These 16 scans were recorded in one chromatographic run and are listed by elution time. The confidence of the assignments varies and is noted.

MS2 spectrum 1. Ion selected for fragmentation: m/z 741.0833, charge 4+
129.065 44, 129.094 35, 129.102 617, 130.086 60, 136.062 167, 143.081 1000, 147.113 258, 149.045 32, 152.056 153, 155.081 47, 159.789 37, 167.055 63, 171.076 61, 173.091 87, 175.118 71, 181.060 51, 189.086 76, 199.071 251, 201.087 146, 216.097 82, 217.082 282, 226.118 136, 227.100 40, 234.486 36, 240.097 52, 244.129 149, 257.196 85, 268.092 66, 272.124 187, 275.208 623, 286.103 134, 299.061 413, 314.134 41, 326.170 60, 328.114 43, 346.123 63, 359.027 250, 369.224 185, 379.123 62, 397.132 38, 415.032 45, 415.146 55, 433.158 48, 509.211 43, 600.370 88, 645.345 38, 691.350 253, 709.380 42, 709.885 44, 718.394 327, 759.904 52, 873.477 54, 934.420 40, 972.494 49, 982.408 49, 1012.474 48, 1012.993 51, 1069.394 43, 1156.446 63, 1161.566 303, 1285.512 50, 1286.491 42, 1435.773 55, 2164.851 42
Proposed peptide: AAESSEESQSNSHT[+79.9663]PPRPDC[+57.0215]LPLDKK via the M+1 peak (prob. 80%); or AAESSEESQSNS[+79.9663]HTPPRPDC[+57.0215]LPLDKK via the M+1 peak (prob. 5%)
Too few site-determining ions to place the modification firmly.
Protein's organism: Mus musculus
Annotation (first sequence): 129.102 (y1-H2O), 130.086 (y1-NH3), 143.081 (b2), 147.113 (y1), 244.129 (a3), 257.196 (y2-H2O), 272.124 (b3), 275.208 (y2), 326.170 (int PLD), 328.114 (int SEE-H2O), 346.123 (int SEE), 433.158 (int ESSE), 600.370 (y5), 709.380 (y12-H2O^2+), 709.885 (y12-H2O^2+ iso1), 718.394 (y12^2+), 759.904 (y13-H3PO4^2+), 873.477 (y7), 972.494 (y17-H3PO4^2+), 1012.474 (y17-H2O^2+), 1435.773 (y12)

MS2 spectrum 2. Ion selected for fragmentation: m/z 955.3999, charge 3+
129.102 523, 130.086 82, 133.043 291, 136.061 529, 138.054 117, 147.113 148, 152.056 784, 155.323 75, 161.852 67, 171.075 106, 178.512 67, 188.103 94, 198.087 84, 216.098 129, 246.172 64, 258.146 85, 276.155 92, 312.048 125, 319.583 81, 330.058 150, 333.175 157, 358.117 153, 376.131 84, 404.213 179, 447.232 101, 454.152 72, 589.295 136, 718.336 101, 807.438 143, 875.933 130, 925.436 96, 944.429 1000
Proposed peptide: NTC[+57.0215]NS[+79.9663]TEKPEELVRT[+79.9663]PEEANAGEK via the M+1 peak (prob. 55%); or NTC[+57.0215]NST[+79.9663]EKPEELVRT[+79.9663]PEEANAGEK via the M+1 peak (prob. 35%)
Too few site-determining ions to place the modification firmly.
Protein's organism: Mus musculus
Annotation (first sequence): 129.102 (y1-H2O), 130.086 (y1-NH3), 133.043 (imm. C(cam)), 147.113 (y1), 188.103 (a2), 198.087 (b2-H2O), 216.098 (b2), 258.146 (y2-H2O), 276.155 (y2), 333.175 (y3), 358.117 (b3-H2O), 376.131 (b3), 404.213 (y4), 589.295 (y6), 718.336 (y7), 875.933 (y16-H3PO4^2+), 944.429 (y9)

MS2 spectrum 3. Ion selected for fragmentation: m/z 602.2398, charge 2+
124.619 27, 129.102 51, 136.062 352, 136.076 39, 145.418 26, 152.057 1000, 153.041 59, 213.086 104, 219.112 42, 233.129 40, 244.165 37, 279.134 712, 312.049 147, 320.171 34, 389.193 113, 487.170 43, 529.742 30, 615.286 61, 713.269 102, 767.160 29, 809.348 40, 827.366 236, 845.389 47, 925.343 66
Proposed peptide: YRS[+79.9663]PEPDPY (prob. 99%)
Precursor error: +0.4 ppm
Protein's organism: Mus musculus
Annotation: 136.076 (imm. Y), 213.086 (int PD), 279.134 (y2), 320.171 (b2), 389.193 (b3-H3PO4), 487.170 (b3), 615.286 (b5-H3PO4), 713.269 (b5), 827.366 (b7-H3PO4), 925.343 (b7)

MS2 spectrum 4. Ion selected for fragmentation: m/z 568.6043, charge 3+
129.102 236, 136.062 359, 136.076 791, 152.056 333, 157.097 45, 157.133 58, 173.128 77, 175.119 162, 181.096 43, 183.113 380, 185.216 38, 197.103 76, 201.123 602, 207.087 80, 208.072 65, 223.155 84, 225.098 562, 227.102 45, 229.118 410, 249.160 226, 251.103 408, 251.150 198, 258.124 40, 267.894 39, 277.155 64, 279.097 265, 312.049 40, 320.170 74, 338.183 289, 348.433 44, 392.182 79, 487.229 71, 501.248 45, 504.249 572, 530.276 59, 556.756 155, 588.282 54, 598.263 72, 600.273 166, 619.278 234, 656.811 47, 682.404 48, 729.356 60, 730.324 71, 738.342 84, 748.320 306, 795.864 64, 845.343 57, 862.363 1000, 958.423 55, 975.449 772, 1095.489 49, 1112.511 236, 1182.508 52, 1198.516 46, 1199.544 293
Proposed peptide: IDYLSHLNEDNNTR (prob. 99%)
Precursor error: -0.0 ppm
Annotation: 136.076 (imm. Y), 175.119 (y1), 197.103 (int SH-CO), 201.123 (a2), 207.087 (int SH-H2O), 223.155 (int HL-CO), 225.098 (int SH), 229.118 (b2), 249.160 (int YL-CO), 251.103 (int DY-CO), 251.150 (int HL), 277.155 (int YL), 279.097 (int DY), 320.170 (int LSH-H2O), 338.183 (int LSH), 392.182 (b3), 487.229 (y4-NH3), 501.248 (int YLSH), 504.249 (y4), 556.756 (y9^2+), 600.273 (y10^2+), 619.278 (y5), 656.811 (y11^2+), 729.356 (b6), 738.342 (y12^2+), 748.320 (y6), 795.864 (y13^2+), 845.343 (y7-NH3), 862.363 (y7), 958.423 (y8-NH3), 975.449 (y8), 1095.489 (y9-NH3), 1112.511 (y9), 1182.508 (y10-NH3), 1199.544 (y10)

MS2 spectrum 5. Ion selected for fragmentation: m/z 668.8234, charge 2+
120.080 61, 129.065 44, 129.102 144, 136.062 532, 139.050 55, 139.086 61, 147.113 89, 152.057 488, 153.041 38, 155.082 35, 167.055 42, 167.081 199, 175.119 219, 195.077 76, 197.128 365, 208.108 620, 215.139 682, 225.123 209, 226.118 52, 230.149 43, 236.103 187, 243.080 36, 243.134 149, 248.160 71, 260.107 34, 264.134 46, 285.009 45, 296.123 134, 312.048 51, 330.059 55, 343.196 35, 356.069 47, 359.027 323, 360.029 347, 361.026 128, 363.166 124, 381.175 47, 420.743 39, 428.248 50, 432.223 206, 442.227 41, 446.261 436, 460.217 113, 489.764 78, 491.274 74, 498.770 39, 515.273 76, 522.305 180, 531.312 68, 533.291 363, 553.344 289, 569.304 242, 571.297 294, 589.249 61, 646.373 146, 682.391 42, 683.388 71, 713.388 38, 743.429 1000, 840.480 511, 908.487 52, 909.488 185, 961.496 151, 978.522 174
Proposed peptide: ELSS[+79.9663]PPLSPTTK (prob. 90%); or ELS[+79.9663]SPPLSPTTK (prob. 10%)
Too few site-determining ions to place the modification firmly.
Precursor error: -0.0 ppm
Protein's organism: Mus musculus
Annotation (first sequence): 129.102 (y1-H2O), 147.113 (y1), 215.139 (a2), 225.123 (b2-H2O), 230.149 (y2-H2O), 243.134 (b2), 248.160 (y2), 420.743 (y8^2+), 428.248 (y4-H2O), 446.261 (y4), 498.770 (y10-H3PO4^2+), 533.291 (y5), 646.373 (y6), 743.429 (y7), 840.480 (y8)

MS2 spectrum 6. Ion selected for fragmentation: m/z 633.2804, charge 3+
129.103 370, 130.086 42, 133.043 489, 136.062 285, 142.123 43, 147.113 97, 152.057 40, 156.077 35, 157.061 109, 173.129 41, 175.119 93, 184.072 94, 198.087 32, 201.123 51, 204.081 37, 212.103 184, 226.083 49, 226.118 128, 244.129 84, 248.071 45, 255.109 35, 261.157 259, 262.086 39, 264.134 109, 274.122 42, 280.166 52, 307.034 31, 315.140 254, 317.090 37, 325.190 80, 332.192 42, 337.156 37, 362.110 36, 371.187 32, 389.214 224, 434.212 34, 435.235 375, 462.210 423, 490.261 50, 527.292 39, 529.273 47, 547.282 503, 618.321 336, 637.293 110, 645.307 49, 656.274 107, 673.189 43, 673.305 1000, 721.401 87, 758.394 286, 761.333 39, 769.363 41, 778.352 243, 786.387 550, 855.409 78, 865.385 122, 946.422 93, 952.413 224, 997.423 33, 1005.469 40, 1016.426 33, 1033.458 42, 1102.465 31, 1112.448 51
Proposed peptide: [+43.0058]-DRFPNLC[+57.0215]SSC[+57.0215]AGTGANK (prob. 90%)
Precursor error: -0.7 ppm
Protein's organism: Mus musculus
Annotation: 129.103 (y1-H2O), 130.086 (y1-NH3), 133.043 (imm. C(cam)), 147.113 (y1), 212.103 (int PN), 244.129 (y2-NH3), 248.071 (int C[+57.0215]S), 261.157 (y2), 274.122 (int LC[+57.0215]), 315.140 (b2), 325.190 (int PNL), 332.192 (y3), 337.156 (b5^2+), 389.214 (y4), 434.212 (a3), 462.210 (b3), 490.261 (y5), 529.273 (y6-H2O), 547.282 (y6), 618.321 (y7), 645.307 (a5), 656.274 (b5-NH3), 673.305 (b5), 758.394 (a6), 761.333 (y8-NH3), 769.363 (b6-NH3), 778.352 (y8), 786.387 (b6), 865.385 (y9), 946.422 (b7), 952.413 (y10), 1016.426 (b8-NH3), 1033.458 (b8), 1102.465 (b9-H2O), 1112.448 (y11)

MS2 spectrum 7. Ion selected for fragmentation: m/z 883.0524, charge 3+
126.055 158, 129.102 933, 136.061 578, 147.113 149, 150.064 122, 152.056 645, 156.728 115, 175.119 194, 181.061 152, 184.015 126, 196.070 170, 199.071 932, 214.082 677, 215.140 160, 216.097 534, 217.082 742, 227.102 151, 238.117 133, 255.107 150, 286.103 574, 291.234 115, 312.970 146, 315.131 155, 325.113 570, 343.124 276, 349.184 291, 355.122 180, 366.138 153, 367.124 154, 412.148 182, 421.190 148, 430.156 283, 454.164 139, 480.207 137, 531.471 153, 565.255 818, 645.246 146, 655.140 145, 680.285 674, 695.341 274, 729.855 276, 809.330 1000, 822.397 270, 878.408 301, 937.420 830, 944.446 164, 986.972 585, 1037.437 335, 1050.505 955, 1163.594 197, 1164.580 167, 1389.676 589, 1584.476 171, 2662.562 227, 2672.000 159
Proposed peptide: GSSESQSLENAS[+79.9663]PEILKEDSESSR via the M+1 peak (prob. 99%)
Protein's organism: Mus musculus
Annotation: 175.119 (y1), 199.071 (int SE-H2O), 214.082 (b3-H2O), 216.097 (int SQ), 217.082 (int SE), 227.102 (int PE), 315.131 (int ENA), 343.124 (b4-H2O), 349.184 (y3), 430.156 (b5-H2O), 565.255 (y5), 645.246 (b7-H2O), 680.285 (y6), 695.341 (y12^2+), 729.855 (y13-H3PO4^2+), 809.330 (y7), 822.397 (y15-H3PO4^2+), 937.420 (y8), 986.972 (y18-H3PO4^2+), 1050.505 (y9), 1163.594 (y10), 1389.676 (y12)

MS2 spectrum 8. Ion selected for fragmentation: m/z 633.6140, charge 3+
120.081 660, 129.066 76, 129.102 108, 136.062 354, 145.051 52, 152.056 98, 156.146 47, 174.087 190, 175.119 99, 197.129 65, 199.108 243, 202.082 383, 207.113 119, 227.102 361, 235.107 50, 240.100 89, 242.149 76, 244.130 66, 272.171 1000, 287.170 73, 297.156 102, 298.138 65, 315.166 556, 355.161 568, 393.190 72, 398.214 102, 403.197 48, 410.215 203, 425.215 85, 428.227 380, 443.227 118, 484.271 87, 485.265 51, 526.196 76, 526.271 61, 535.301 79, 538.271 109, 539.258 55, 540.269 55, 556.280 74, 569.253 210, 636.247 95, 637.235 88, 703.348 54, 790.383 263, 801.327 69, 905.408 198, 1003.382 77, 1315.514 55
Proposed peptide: NSLQPEQVDSFQSS[+79.9663]PR (prob. 95%)
Precursor error: -0.3 ppm
Protein's organism: Mus musculus
Annotation: 120.081 (imm. F), 174.087 (a2), 175.119 (y1), 199.108 (int PE-CO), 202.082 (b2), 207.113 (int SF-CO), 227.102 (int PE), 235.107 (int SF), 242.149 (int LQ), 272.171 (y2), 287.170 (a3), 297.156 (b3-H2O), 298.138 (b3-NH3), 315.166 (b3), 355.161 (int QPE), 425.215 (b4-H2O), 428.227 (y4-H3PO4), 443.227 (b4), 526.196 (y4), 540.269 (b5), 556.280 (y5-H3PO4), 569.253 (int PEQVD), 636.247 (y5-H2O), 637.235 (y5-NH3), 703.348 (y6-H3PO4), 790.383 (y7-H3PO4), 801.327 (y6), 905.408 (y8-H3PO4), 1003.382 (y8)

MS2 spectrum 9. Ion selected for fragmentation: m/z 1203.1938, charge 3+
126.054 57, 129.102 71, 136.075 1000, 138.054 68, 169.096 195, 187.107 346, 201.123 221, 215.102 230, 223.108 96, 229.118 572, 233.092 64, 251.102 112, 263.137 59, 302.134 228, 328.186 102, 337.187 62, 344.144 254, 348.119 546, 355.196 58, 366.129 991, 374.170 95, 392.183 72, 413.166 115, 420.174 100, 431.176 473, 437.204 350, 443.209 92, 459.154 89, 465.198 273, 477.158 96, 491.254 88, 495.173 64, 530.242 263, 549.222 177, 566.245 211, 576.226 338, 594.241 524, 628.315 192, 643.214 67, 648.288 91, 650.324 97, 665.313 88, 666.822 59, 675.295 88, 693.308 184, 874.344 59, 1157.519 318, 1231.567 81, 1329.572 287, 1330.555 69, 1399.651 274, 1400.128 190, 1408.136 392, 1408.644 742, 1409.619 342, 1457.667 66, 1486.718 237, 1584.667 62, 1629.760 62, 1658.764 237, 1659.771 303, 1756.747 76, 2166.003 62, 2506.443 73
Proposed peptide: YSDVEVPASVTGHSFASDGDSGTC[+57.0215]SPLRHS[+79.9663]FQK via the M+2 peak (prob. 60%); or YSDVEVPASVTGHSFASDGDSGTC[+57.0215]S[+79.9663]PLRHSFQK via the M+2 peak (prob. 20%)
Too few site-determining ions to place the modification firmly.
Annotation (first sequence): 129.102 (y1-H2O), 136.075 (imm. Y), 169.096 (int PA), 187.107 (int SV), 201.123 (int VT), 215.102 (int DV), 223.108 (a2), 229.118 (int VE), 233.092 (b2-H2O), 251.102 (b2), 302.134 (int SDV), 328.186 (int VEV), 344.144 (int DVE), 348.119 (b3-H2O), 355.196 (int VPAS), 366.129 (b3), 431.176 (int SDVE), 437.204 (a4), 465.198 (b4), 566.245 (a5), 576.226 (b5-H2O), 594.241 (b5), 628.315 (y5-H3PO4), 665.313 (a6), 675.295 (b6-H2O), 693.308 (b6), 1329.572 (y24^2+), 1408.136 (y27-H3PO4^2+), 1408.644 (y27-H3PO4^2+ iso1), 1457.667 (y28-H3PO4^2+), 1486.718 (y13-H3PO4), 1629.760 (b16-H2O), 1658.764 (y15-H3PO4), 1659.771 (y15-H3PO4 iso1), 1756.747 (y15)

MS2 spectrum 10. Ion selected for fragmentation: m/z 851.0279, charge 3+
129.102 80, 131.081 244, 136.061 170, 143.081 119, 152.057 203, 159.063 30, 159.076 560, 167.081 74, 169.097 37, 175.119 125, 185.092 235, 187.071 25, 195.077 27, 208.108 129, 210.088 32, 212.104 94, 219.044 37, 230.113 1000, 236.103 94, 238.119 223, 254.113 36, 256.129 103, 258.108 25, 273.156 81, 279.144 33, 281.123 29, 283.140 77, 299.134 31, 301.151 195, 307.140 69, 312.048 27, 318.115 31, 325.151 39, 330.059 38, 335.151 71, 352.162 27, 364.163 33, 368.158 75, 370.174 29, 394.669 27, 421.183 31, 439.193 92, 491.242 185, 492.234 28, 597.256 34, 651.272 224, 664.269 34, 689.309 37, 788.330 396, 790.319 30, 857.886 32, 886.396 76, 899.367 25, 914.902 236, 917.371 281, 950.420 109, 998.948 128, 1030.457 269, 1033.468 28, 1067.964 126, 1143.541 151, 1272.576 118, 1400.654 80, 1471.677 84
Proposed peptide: SAAASS[+79.9663]PAGGGGEAQELLEHC[+57.0215]GVC[+57.0215]R (prob. 90%); or SAAAS[+79.9663]SPAGGGGEAQELLEHC[+57.0215]GVC[+57.0215]R (prob. 10%)
Too few site-determining ions to place the modification firmly.
Precursor error: -0.4 ppm
Protein's organism: Mus musculus
Annotation (first sequence): 131.081 (a2), 143.081 (int AA), 159.076 (b2), 169.097 (int PA), 175.119 (y1), 187.071 (int GE), 212.104 (b3-H2O), 230.113 (b3), 258.108 (int QE), 273.156 (a4), 283.140 (b4-H2O), 301.151 (b4), 335.151 (y2), 370.174 (b5-H2O), 394.669 (y6^2+), 491.242 (y4), 651.272 (y5), 788.330 (y6), 857.886 (y15^2+), 886.396 (y16^2+), 899.367 (y7-H2O), 914.902 (y17^2+), 917.371 (y7), 950.420 (y18^2+), 998.948 (y19^2+), 1030.457 (y8), 1033.468 (y20-H3PO4^2+), 1143.541 (y9), 1272.576 (y10), 1400.654 (y11), 1471.677 (y12)

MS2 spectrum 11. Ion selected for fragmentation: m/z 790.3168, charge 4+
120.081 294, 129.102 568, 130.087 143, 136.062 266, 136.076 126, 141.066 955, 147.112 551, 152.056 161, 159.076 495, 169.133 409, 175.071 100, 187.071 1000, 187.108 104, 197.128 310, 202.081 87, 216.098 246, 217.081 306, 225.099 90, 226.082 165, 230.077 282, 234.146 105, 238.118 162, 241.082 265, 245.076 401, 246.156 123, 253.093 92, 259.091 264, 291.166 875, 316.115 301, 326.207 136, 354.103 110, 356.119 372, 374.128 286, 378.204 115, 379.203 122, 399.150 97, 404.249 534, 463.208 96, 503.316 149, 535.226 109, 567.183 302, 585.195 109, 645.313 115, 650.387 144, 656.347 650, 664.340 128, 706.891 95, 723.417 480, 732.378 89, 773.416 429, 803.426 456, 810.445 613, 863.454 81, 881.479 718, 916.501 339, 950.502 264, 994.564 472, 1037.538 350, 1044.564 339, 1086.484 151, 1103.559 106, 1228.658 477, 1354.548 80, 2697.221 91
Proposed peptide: ADEENDSQMS[+79.9663]PSHSSADDHSNWFVIGSK via the M+1 peak (prob. 50%); or ADEENDS[+79.9663]QMSPSHSSADDHSNWFVIGSK via the M+1 peak (prob. 10%); or ADEENDSQMSPS[+79.9663]HSSADDHSNWFVIGSK via the M+1 peak (prob. 10%); or ADEENDSQMSPSHSS[+79.9663]ADDHSNWFVIGSK via the M+1 peak (prob. 10%)
Too few site-determining ions to place the modification firmly.
Annotation (first sequence): 120.081 (imm. F), 129.102 (y1-H2O), 130.087 (y1-NH3), 147.112 (y1), 159.076 (a2), 187.071 (b2), 234.146 (y2), 291.166 (y3), 316.115 (b3), 404.249 (y4), 503.316 (y5), 535.226 (int SNWF), 645.313 (y11^2+), 650.387 (y6), 950.502 (y8), 1037.538 (y9)

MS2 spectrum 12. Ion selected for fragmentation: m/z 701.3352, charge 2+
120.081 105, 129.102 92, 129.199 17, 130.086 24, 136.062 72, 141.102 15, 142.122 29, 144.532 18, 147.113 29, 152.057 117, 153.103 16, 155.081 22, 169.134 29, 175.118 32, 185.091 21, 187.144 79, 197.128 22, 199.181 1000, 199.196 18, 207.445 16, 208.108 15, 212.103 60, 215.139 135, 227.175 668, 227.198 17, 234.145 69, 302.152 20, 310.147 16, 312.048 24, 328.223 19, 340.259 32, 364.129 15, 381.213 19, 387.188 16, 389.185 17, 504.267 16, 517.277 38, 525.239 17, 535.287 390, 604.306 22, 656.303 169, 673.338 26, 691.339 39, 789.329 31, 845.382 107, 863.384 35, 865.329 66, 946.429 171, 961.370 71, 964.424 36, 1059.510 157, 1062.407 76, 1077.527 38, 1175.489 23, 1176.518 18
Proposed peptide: IILTGDSS[+79.9663]PGFSK (prob. 85%); or IILTGDS[+79.9663]SPGFSK (prob. 10%)
Too few site-determining ions to place the modification firmly.
Precursor error: -2.1 ppm
Protein's organism: Mus musculus
Annotation (first sequence): 120.081 (imm. F), 129.102 (y1-H2O), 130.086 (y1-NH3), 147.113 (y1), 155.081 (int PG), 187.144 (int LT-CO), 197.128 (int LT-H2O), 199.181 (a2), 215.139 (int LT), 227.175 (b2), 234.145 (y2), 302.152 (int PGF), 328.223 (int ILT), 340.259 (b3), 381.213 (y3), 387.188 (int LTGD), 389.185 (int PGFS), 517.277 (y5-H2O), 535.287 (y5), 604.306 (y6-H3PO4), 691.339 (y7-H3PO4), 863.384 (y9-H3PO4), 946.429 (b9-H2O), 961.370 (y9), 1062.407 (y10), 1077.527 (y11-H3PO4), 1175.489 (y11)

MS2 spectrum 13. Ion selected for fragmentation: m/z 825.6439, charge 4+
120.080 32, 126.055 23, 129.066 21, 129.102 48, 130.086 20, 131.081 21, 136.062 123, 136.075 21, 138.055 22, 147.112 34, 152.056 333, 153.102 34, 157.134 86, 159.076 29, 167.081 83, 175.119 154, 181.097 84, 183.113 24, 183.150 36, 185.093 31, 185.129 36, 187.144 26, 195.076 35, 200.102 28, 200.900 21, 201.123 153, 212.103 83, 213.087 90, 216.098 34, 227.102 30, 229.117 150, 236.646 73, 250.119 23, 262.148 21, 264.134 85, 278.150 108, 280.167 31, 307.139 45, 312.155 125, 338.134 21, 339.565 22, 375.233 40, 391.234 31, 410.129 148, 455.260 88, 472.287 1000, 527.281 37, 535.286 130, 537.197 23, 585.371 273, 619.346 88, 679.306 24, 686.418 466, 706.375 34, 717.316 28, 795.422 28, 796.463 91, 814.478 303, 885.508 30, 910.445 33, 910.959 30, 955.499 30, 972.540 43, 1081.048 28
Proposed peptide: VET[+79.9663]PPLSAS[+79.9663]PPQQRPPGPGTGDSAQTLPSLR via the M+1 peak (prob. 65%); or VET[+79.9663]PPLSASPPQQRPPGPGT[+79.9663]GDSAQTLPSLR via the M+1 peak (prob. 15%)
Too few site-determining ions to place the modification firmly.
Annotation (first sequence): 131.081 (int SA-CO), 159.076 (int SA), 167.081 (int PS-H2O), 175.119 (y1), 185.093 (int PS), 200.102 (int AQ), 201.123 (a2), 212.103 (int GPG), 216.098 (int GTG), 229.117 (b2), 236.646 (y4^2+), 312.155 (b3-H3PO4), 375.233 (y3), 410.129 (b3), 455.260 (y4-NH3), 472.287 (y4), 535.286 (y10-H2O^2+), 585.371 (y5), 619.346 (b6-H3PO4), 686.418 (y6), 706.375 (b7-H3PO4), 717.316 (b6), 796.463 (y7-H2O), 814.478 (y7), 885.508 (y8), 972.540 (y9)

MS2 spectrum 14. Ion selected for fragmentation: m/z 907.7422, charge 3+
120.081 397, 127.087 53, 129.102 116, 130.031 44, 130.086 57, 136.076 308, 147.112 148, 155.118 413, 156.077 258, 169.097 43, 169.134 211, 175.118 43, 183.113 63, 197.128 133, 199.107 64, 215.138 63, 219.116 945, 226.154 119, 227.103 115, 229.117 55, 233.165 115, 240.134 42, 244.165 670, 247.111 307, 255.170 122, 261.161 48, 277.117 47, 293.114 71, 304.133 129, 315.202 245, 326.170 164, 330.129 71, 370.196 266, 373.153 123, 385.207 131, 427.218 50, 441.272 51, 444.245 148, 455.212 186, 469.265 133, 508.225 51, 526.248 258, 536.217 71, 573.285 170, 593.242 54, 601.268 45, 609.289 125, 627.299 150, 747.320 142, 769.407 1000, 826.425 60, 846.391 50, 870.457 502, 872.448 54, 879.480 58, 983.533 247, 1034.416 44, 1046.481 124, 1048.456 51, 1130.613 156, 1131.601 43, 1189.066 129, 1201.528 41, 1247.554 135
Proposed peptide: M[+15.9949]VGS[+79.9663]YGPRPEEYEFLTPVEEAPK (prob. 99%)
Precursor error: -1.2 ppm
Protein's organism: Mus musculus
Annotation: 120.081 (imm. F), 129.102 (y1-H2O), 130.086 (y1-NH3), 136.076 (imm. Y), 147.112 (y1), 169.097 (int AP), 169.134 (int PV-CO), 183.113 (b2-CH4SO), 197.128 (int PV), 199.107 (int TP), 215.138 (int LT), 219.116 (a2), 226.154 (y2-H2O), 227.103 (int PE), 229.117 (int VE), 233.165 (int FL-CO), 240.134 (b3-CH4SO), 244.165 (y2), 247.111 (b2), 261.161 (int FL), 277.117 (int EF), 293.114 (int EY), 304.133 (b3), 315.202 (y3), 326.170 (int PVE), 330.129 (int EEA), 373.153 (b4-H3PO4), 385.207 (y7^2+), 427.218 (y4-NH3), 444.245 (y4), 455.212 (int PVEE), 526.248 (int PVEEA), 536.217 (b5-H3PO4), 573.285 (y5), 593.242 (b6-H3PO4), 601.268 (b11-H3PO4^2+), 747.320 (b13-H3PO4^2+), 769.407 (y7), 846.391 (b8-H3PO4), 870.457 (y8), 983.533 (y9), 1130.613 (y10), 1189.066 (y21-H3PO4^2+), 1201.528 (b11-H3PO4)

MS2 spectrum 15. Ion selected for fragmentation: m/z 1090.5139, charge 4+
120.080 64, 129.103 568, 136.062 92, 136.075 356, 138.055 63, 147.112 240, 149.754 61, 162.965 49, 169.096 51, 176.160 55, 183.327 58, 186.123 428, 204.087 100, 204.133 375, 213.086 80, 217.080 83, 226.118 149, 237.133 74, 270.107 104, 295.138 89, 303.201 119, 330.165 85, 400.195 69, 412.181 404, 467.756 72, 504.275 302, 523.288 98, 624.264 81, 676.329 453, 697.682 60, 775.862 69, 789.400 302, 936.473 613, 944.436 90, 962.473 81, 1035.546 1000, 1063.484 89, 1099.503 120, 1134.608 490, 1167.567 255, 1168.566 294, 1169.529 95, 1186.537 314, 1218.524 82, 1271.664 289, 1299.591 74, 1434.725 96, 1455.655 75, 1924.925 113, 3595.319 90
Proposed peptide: TDLQEAERSSS[+79.9663]PGDLTAGKPQADPDYLYHVVFLGDSNVGK via the M+2 peak (prob. 40%); or TDLQEAERS[+79.9663]SSPGDLTAGKPQADPDYLYHVVFLGDSNVGK via the M+2 peak (prob. 25%); or TDLQEAERSS[+79.9663]SPGDLTAGKPQADPDYLYHVVFLGDSNVGK via the M+2 peak (prob. 25%)
Too few site-determining ions to place the modification firmly.
Protein's organism: Mus musculus
Annotation (first sequence): 120.080 (imm. F), 129.103 (y1-H2O), 136.075 (imm. Y), 147.112 (y1), 186.123 (y2-H2O), 204.133 (y2), 213.086 (int DP), 217.080 (b2), 226.118 (int PQ), 237.133 (int HV), 270.107 (int PGD), 303.201 (y3), 330.165 (b3), 400.195 (int YHV), 412.181 (int PQAD), 504.275 (y5), 676.329 (y7), 789.400 (y8), 936.473 (y9), 1035.546 (y10), 1099.503 (b10-H2O), 1134.608 (y11), 1167.567 (y21^2+), 1186.537 (b11-H3PO4), 1271.664 (y12), 1434.725 (y13)

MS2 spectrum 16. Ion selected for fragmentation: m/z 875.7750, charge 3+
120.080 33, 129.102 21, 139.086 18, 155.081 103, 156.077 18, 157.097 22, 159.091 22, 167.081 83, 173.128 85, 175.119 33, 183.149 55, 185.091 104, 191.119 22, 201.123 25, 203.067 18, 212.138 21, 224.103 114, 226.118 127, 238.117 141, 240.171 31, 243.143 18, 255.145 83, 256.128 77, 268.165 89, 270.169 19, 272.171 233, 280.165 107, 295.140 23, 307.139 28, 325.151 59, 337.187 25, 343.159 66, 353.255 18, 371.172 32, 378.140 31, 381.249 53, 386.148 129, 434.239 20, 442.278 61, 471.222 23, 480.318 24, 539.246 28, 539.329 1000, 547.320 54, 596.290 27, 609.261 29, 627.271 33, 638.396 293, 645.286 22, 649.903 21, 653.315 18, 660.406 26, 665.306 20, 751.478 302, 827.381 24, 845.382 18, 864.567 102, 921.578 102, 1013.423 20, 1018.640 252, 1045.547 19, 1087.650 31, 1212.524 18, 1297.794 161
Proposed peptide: SLPSASAGSSPQC[+57.0215]PLS[+79.9663]PGLIVPGIPR (prob. 85%)
Precursor error: -0.1 ppm
Protein's organism: Mus musculus
Annotation: 155.081 (int PG), 157.097 (int PS-CO), 167.081 (int PS-H2O), 173.128 (a2), 175.119 (y1), 185.091 (int PS), 201.123 (b2), 226.118 (int PQ), 238.117 (int PSA-H2O), 255.145 (y2-NH3), 256.128 (int PSA), 268.165 (int PGL), 270.169 (y5^2+), 272.171 (y2), 280.165 (b3-H2O), 343.159 (int PSAS), 371.172 (int C[+57.0215]PL), 378.140 (int PLS[+79.9663]), 381.249 (int PGLI), 386.148 (int PQC[+57.0215]), 442.278 (y4), 471.222 (int PSASAG), 480.318 (int PGLIV), 539.329 (y5), 596.290 (int PQC[+57.0215]PL), 638.396 (y6), 653.315 (b8-H2O), 751.478 (y7), 827.381 (b10-H2O), 864.567 (y8), 921.578 (y9), 1018.640 (y10), 1087.650 (y11-H3PO4), 1212.524 (b13-H2O), 1297.794 (y13-H3PO4)

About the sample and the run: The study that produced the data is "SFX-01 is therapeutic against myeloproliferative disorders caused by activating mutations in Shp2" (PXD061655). Organism(s): Mus musculus. CD11b+ bone marrow cells lysed in 8 M urea with phosphatase inhibitors; 110 µg protein trypsin-digested; desalting and TiO2 phosphopeptide enrichment on AssayMAP Bravo; nanoLC (60 min gradient) on Q Exactive Plus, data-dependent top15. Recorded for this sample: material: CD11b+ myeloid bone marrow cells; genotype: Ptpn11 D61G heterozygous; time: 2 h; medium: serum-free medium; extract: TiO2-enriched phosphopeptides. The proteins had been digested by trypsin.